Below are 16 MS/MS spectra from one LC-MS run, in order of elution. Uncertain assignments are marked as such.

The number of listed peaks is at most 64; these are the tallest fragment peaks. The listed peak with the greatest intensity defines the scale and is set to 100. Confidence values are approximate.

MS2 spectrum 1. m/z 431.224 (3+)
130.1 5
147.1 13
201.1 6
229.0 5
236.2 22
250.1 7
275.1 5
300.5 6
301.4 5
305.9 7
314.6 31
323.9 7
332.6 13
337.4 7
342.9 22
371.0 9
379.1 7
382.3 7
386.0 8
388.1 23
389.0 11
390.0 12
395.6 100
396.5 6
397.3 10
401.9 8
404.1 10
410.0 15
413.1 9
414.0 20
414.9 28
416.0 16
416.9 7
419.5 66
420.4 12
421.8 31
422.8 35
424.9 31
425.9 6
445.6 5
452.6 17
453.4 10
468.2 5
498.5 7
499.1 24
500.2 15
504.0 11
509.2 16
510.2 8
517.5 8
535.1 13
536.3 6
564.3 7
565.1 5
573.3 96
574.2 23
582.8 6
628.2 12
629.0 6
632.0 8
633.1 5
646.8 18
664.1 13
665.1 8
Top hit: KQEIEEM[Oxidation]LQK (0.99)
Peak annotations: 147.1: y1; 229.0: a2; 275.1: y2; 314.6: b5^2; 332.6: y5^2; 379.1: b6^2; 386.0: b3; 388.1: y3; 397.3: y6^2; 452.6: b7^2; 499.1: b4; 509.2: b8^2 or y8-H2O^2; 535.1: y4; 536.3: y4+i; 573.3: b9^2; 628.2: b5; 629.0: b5+i

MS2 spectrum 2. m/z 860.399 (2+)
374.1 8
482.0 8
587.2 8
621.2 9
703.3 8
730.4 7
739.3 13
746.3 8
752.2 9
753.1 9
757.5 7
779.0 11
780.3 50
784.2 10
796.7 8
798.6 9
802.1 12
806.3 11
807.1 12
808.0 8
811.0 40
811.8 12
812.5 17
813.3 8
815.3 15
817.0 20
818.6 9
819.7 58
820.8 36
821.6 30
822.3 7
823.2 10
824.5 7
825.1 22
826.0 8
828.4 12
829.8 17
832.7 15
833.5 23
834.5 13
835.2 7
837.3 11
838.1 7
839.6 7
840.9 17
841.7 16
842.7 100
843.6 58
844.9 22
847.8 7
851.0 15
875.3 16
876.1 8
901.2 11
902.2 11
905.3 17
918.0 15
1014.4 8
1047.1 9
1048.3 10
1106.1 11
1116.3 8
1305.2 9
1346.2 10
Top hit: IDSVEEETDDNVVQK (0.90)
Peak annotations: 374.1: y3; 587.2: y5; 746.3: y13^2; 784.2: b7-H2O; 802.1: b7; 817.0: y7; 851.0: parent-H2O^2; 901.2: y8-NH3; 918.0: y8; 1047.1: y9; 1305.2: y11; 1346.2: b12

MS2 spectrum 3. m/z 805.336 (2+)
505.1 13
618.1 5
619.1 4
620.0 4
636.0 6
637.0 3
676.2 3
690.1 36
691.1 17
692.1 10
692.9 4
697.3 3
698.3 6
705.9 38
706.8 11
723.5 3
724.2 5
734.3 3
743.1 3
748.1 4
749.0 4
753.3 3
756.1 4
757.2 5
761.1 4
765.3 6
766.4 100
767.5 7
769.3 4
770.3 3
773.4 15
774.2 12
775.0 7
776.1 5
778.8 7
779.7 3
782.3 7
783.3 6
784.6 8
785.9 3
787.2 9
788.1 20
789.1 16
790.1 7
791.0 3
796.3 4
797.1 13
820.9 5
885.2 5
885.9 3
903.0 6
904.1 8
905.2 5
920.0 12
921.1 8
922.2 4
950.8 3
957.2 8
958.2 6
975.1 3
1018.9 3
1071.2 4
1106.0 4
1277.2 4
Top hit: WM[Oxidation]EENDVPGM[Oxidation]VDR (0.90)
Peak annotations: 690.1: y6; 691.1: y6+i; 705.9: b5; 706.8: b5+i; 797.1: parent-NH3^2; 820.9: b6; 903.0: b7-NH3; 904.1: y8; 905.2: y8+i; 920.0: b7; 921.1: b7+i

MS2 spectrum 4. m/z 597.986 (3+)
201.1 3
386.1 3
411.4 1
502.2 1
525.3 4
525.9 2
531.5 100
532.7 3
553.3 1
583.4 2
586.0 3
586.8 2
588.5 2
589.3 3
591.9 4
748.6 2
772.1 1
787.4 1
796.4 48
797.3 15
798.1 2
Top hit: VTPPGLHAFTPATSPGNK (0.60)
Peak annotations: 201.1: b2; 386.1: y8^2; 531.5: y16^3; 591.9: parent-H2O^3; 796.4: y16^2

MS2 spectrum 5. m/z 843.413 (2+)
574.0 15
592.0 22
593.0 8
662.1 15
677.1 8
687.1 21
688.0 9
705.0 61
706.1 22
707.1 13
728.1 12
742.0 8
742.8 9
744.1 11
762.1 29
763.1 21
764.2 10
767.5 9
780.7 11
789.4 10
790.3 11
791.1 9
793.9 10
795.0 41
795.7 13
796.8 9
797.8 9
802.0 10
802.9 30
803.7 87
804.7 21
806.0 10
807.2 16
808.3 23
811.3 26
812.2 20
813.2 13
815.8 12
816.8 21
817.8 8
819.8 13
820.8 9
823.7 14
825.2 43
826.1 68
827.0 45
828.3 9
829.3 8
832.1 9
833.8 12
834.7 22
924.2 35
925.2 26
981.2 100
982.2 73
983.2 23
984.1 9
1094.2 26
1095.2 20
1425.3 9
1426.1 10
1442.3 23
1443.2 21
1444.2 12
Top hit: SDM[Oxidation]ELLGPNNQNLPK (0.90)
Peak annotations: 574.0: b5-H2O; 592.0: b5; 593.0: b5+i; 677.1: a6; 687.1: b6-H2O; 688.0: b6-H2O+i; 705.0: b6; 706.1: b6+i; 742.0: y13^2; 744.1: b7-H2O; 762.1: b7; 924.2: y8; 925.2: y8+i; 981.2: y9; 982.2: y9+i; 1094.2: y10; 1095.2: y10+i; 1425.3: b13-NH3; 1426.1: b13-NH3+i; 1442.3: b13; 1443.2: b13+i

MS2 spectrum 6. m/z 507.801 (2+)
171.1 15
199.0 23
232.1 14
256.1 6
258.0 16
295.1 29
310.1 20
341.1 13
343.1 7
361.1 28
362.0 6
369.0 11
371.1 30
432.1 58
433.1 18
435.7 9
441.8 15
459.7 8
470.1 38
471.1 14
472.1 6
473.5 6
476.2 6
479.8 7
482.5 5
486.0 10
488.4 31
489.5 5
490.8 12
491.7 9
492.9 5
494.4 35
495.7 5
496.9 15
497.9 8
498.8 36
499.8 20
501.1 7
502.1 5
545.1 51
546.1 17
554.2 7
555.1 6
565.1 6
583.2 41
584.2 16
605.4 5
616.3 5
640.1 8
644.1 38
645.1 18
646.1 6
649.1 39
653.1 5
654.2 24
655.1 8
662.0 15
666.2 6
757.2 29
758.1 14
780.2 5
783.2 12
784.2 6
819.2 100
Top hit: SGIIVLAEGR (0.99)
Peak annotations: 232.1: y2; 258.0: b3; 361.1: y3; 362.0: y3+i; 371.1: b4; 432.1: y4; 433.1: y4+i; 435.7: y8^2; 470.1: b5; 471.1: b5+i; 498.8: parent-H2O^2; 545.1: y5; 546.1: y5+i; 565.1: b6-H2O; 583.2: b6; 584.2: b6+i; 644.1: y6; 645.1: y6+i; 654.2: b7; 655.1: b7+i; 757.2: y7; 758.1: y7+i; 783.2: b8; 784.2: b8+i

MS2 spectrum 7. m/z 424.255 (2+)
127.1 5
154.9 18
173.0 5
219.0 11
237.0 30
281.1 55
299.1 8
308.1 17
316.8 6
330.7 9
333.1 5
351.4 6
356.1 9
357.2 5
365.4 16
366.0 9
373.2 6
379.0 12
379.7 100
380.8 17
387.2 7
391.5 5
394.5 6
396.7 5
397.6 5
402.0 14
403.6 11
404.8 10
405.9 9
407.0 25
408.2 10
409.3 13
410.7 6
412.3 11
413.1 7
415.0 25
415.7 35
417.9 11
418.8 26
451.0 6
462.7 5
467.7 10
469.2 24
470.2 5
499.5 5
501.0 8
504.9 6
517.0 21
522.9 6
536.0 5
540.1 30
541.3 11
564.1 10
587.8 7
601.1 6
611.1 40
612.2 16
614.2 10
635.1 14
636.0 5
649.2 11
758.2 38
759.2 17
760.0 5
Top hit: KNILAAFA (0.95)
Peak annotations: 219.0: y2-H2O; 237.0: y2; 308.1: y3; 356.1: b3; 379.0: y4; 379.7: b7^2; 415.0: parent-H2O^2; 469.2: b4; 470.2: b4+i; 540.1: b5; 541.3: b5+i; 611.1: b6; 612.2: b6+i; 758.2: b7; 759.2: b7+i

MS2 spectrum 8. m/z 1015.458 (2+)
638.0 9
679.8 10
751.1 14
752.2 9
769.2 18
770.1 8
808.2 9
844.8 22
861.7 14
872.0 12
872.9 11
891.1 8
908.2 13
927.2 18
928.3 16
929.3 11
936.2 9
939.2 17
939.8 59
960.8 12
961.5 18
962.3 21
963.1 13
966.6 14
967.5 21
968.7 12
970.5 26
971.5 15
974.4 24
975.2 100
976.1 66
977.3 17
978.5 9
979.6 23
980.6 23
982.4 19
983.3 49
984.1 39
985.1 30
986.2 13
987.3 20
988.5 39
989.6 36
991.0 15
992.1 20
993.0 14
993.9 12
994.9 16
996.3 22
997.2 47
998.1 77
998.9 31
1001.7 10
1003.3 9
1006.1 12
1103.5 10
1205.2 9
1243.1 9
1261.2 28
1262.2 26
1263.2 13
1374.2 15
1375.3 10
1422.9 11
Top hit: YGSYGGALGGGYGTGLGM[Oxidation]YGR (0.90)
Peak annotations: 638.0: b7-H2O; 751.1: b8-H2O or y7-H2O; 769.2: y7 or b8; 808.2: b9-H2O; 861.7: y18^2; 927.2: y9; 1006.1: parent-H2O^2; 1261.2: y13 or b14; 1374.2: y14; 1375.3: y14+i

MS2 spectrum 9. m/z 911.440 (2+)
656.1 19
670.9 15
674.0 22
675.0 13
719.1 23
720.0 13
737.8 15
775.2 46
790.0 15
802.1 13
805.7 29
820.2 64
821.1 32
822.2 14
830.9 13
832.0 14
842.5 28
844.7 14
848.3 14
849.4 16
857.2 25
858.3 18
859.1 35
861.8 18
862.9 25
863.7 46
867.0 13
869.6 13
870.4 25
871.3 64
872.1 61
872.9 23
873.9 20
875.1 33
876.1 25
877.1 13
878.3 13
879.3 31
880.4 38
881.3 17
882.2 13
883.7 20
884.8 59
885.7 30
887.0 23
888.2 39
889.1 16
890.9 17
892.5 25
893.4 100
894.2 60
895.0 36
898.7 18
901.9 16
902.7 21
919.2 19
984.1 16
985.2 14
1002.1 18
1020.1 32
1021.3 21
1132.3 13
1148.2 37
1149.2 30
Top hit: ASDVDSVQTVTSELDGAK (0.90)
Peak annotations: 656.1: b7-H2O; 674.0: b7; 675.0: b7+i; 719.1: y7; 720.0: y7+i; 802.1: b8; 820.2: y8; 821.1: y8+i; 919.2: y9; 984.1: b10-H2O; 1002.1: b10; 1020.1: y10; 1021.3: y10+i; 1148.2: y11; 1149.2: y11+i

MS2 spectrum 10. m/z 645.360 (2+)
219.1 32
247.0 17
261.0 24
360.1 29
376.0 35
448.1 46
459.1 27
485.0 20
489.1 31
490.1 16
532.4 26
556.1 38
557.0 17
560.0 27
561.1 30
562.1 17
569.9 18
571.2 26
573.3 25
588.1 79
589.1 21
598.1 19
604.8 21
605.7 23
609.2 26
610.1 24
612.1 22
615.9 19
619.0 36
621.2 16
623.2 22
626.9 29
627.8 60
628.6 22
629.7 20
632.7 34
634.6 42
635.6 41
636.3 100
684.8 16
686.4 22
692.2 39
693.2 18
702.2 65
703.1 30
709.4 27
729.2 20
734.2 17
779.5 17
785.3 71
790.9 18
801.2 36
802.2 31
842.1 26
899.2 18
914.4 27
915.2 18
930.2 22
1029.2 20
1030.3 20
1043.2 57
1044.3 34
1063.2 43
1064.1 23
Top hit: FVELVNEVVNK (0.99)
Peak annotations: 219.1: a2; 247.0: b2; 261.0: y2; 360.1: y3; 376.0: b3; 459.1: y4; 489.1: b4; 588.1: y5; 589.1: y5+i; 636.3: parent-H2O^2; 702.2: y6; 703.1: y6+i; 801.2: y7; 914.4: y8; 915.2: y8+i; 930.2: b8; 1043.2: y9; 1044.3: y9+i

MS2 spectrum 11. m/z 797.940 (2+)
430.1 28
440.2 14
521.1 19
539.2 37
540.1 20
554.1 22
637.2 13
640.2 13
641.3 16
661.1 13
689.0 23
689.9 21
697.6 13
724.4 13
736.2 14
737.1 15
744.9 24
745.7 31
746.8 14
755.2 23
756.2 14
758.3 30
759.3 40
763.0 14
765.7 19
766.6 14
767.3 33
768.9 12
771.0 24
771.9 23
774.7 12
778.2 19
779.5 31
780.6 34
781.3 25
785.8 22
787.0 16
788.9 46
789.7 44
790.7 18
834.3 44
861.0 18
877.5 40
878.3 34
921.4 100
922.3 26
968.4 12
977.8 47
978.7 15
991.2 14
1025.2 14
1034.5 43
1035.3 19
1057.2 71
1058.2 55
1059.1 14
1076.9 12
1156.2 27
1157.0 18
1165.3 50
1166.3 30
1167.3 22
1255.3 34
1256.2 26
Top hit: AEQTPEALDPIIVAK (0.60)
Peak annotations: 430.1: y4 or b4; 640.2: y6; 755.2: y7; 756.2: y7+i; 788.9: parent-H2O^2; 1165.3: y11 or b11

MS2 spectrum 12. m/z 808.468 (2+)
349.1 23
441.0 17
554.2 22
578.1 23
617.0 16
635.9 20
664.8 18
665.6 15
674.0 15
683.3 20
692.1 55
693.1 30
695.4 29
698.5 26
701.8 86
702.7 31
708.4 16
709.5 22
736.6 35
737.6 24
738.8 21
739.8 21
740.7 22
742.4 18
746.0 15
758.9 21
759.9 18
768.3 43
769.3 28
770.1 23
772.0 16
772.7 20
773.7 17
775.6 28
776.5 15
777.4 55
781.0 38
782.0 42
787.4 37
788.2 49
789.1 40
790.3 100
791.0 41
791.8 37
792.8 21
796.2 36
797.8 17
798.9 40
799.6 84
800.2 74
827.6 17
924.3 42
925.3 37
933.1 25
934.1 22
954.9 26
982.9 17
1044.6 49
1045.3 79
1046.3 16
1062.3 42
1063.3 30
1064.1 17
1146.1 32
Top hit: LITLLEQINTQTTK (0.99)
Peak annotations: 349.1: y3; 441.0: b4; 554.2: b5; 578.1: y5; 683.3: b6; 692.1: y6; 693.1: y6+i; 695.4: y12^2; 799.6: parent-H2O^2; 924.3: b8; 933.1: y8; 1062.3: y9; 1063.3: y9+i

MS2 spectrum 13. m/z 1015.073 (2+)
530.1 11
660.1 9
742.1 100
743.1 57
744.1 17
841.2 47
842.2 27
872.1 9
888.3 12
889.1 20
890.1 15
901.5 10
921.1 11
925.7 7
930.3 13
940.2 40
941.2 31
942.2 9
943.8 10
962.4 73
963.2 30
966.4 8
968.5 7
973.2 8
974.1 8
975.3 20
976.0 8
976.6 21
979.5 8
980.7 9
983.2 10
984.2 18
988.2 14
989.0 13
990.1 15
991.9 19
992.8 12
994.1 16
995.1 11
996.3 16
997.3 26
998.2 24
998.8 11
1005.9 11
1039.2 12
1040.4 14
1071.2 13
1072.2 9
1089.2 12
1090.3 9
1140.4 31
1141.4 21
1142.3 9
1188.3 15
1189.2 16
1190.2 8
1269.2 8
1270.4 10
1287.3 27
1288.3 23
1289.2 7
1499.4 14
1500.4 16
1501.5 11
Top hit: IITSDPYVTVVVPQATVAR (0.90)
Peak annotations: 530.1: b5; 742.1: y7; 743.1: y7+i; 841.2: y8; 842.2: y8+i; 889.1: b8; 940.2: y9; 973.2: b9-NH3; 990.1: b9; 1005.9: parent-H2O^2; 1089.2: b10; 1090.3: b10+i; 1140.4: y11; 1141.4: y11+i; 1188.3: b11; 1287.3: b12; 1288.3: b12+i

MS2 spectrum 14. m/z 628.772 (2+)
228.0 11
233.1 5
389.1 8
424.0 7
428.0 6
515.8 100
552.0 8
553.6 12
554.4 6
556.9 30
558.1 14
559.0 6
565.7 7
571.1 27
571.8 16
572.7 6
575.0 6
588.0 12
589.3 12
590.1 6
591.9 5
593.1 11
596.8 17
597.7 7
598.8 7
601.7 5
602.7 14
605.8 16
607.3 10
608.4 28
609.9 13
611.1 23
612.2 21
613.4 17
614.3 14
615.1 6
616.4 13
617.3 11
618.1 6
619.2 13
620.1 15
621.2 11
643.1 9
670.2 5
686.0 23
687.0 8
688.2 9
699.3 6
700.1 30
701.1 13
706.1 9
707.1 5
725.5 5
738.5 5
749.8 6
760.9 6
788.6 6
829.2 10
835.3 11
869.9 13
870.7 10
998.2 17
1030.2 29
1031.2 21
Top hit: SLQELEEDFM[Oxidation] (0.90)
Peak annotations: 428.0: y3; 556.9: y4; 558.1: y4+i; 571.1: b5; 686.0: y5; 687.0: y5+i; 700.1: b6; 701.1: b6+i; 829.2: b7

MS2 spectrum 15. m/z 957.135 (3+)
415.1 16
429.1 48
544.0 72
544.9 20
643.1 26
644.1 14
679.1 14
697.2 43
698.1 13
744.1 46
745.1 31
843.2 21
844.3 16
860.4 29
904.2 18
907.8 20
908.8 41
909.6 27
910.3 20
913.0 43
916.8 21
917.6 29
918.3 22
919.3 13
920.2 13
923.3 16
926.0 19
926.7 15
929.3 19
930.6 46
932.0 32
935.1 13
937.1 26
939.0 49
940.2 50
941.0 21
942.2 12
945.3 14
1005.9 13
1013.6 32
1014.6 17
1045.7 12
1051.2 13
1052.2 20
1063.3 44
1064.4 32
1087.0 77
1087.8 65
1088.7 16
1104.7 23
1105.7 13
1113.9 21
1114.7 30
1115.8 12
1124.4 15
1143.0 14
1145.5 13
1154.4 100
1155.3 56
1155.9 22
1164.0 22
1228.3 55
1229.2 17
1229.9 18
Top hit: ITSLPGQPSGIDFDQYSGYVTVDPGAGK (0.90)
Peak annotations: 415.1: b4; 429.1: y5; 544.0: y6; 544.9: y6+i; 643.1: y7; 644.1: y7+i; 679.1: b7-H2O; 697.2: b7; 698.1: b7+i; 744.1: y8; 843.2: y9; 860.4: b16^2; 910.3: a10 or y17^2; 923.3: b18-H2O^2; 932.0: b18^2; 1013.6: b19^2; 1051.2: b11; 1063.3: y11; 1064.4: y11+i; 1087.0: y21^2; 1113.9: b21^2; 1154.4: b22-H2O^2; 1228.3: y24^2

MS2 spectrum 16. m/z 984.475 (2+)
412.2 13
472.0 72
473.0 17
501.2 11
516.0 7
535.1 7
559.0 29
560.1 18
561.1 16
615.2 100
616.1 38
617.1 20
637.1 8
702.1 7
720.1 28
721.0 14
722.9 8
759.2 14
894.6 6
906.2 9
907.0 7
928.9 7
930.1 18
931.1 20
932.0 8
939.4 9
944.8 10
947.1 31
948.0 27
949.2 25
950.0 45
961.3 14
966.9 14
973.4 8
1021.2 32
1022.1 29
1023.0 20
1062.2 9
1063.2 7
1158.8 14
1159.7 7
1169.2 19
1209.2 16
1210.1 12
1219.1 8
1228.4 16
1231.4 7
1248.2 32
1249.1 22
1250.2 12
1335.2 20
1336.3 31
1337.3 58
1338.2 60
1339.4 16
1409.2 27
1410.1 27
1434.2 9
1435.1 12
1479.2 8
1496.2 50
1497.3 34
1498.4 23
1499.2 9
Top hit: GSFELWNLDFSLSPPTSA (0.90)
Peak annotations: 472.0: y5; 473.0: y5+i; 516.0: b5-H2O; 559.0: y6; 702.1: b6-H2O; 720.1: b6; 721.0: b6+i; 759.2: y8; 906.2: y9; 907.0: y9+i; 930.1: b8-NH3; 947.1: b8; 1021.2: y10; 1062.2: b9; 1063.2: b9+i; 1209.2: b10; 1210.1: b10+i; 1231.4: y12-NH3; 1248.2: y12; 1249.1: y12+i; 1434.2: y13; 1496.2: b13; 1497.3: b13+i

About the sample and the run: Peptides were produced with trypsin as the protease. The technique used to fragment the peptides was CID. Fragment m/z values are accurate only to about 0.5.